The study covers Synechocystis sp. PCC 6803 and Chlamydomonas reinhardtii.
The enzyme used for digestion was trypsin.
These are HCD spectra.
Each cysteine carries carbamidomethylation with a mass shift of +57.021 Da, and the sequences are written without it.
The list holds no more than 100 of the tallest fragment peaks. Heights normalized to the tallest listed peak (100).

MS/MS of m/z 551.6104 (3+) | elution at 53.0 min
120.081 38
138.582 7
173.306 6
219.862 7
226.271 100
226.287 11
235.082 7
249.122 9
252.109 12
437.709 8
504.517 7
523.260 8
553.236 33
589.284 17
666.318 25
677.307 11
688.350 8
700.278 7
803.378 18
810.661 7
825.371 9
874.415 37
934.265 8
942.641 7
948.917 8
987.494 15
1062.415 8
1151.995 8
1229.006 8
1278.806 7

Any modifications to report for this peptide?
No reportable modification.

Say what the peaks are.
- y4+, 589.284
- y5+, 688.350
- y6+, 803.378
- y7+, 874.415
- y7++, 437.709
- y8+, 987.494
- b2+, 252.109
- b5+, 553.236
- b6+, 666.318
- b2-NH3+, 235.082

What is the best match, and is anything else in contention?
NHSDVILADVNHYR
Match probability: 0.99

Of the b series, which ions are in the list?
b2, b5 and b6.

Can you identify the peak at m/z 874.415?
That peak, m/z 874.415, is y7+: the last 7 residues (ADVNHYR), charge 1+.